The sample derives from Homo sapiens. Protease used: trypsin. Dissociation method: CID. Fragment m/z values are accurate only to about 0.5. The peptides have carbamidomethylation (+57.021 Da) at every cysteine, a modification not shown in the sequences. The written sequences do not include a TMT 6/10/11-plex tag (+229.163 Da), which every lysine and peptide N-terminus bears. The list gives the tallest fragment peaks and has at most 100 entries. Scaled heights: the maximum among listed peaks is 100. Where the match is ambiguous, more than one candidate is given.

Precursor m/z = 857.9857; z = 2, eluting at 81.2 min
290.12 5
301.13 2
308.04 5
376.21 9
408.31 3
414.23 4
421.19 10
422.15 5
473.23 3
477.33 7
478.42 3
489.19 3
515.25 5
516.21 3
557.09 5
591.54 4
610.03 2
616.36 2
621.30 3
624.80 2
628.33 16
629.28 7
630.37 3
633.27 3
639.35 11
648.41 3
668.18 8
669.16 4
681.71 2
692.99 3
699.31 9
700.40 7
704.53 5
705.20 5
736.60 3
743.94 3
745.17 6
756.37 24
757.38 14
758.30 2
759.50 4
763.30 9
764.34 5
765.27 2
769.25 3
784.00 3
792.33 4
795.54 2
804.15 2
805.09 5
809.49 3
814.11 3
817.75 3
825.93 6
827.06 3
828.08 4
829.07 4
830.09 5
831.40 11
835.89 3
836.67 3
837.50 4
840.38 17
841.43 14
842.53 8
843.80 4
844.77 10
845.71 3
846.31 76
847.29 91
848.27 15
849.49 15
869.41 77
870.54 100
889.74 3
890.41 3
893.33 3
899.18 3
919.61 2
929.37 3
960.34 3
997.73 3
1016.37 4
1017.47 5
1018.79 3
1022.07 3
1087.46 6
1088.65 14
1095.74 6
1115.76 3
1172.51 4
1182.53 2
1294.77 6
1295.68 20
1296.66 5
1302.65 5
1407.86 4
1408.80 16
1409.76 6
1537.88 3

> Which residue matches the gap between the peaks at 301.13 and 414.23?
The difference is 113.10, which corresponds to leucine or isoleucine (L/I), residue mass 113.08.

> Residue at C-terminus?
It is cysteine (C).

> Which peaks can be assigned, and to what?
  301.13 b1+
  308.04 y2+
  414.23 b2+
  421.19 y3+
  515.25 b3+
  621.30 y5+
  628.33 b4+
  629.28 b4+ 13C
  699.31 b5+
  756.37 b6+
  757.38 b6+ 13C
  846.31 y7+
  869.41 b7+
  1016.37 y9+
  1087.46 y10+
  1182.53 y11-H2O+
  1294.77 b11+
  1407.86 b12+

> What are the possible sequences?
AITIAGIPQSIIEC (99%)

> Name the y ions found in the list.
y2, y3, y5, y7, y9 and y10.

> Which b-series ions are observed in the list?
b1, b2, b3, b4, b5, b6, b7, b11 and b12.

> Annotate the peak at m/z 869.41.
That's b7+ at m/z 869.41, in other words the first 7 residues (AITIAGI), charge 1+.

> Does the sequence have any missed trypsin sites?
No missed sites.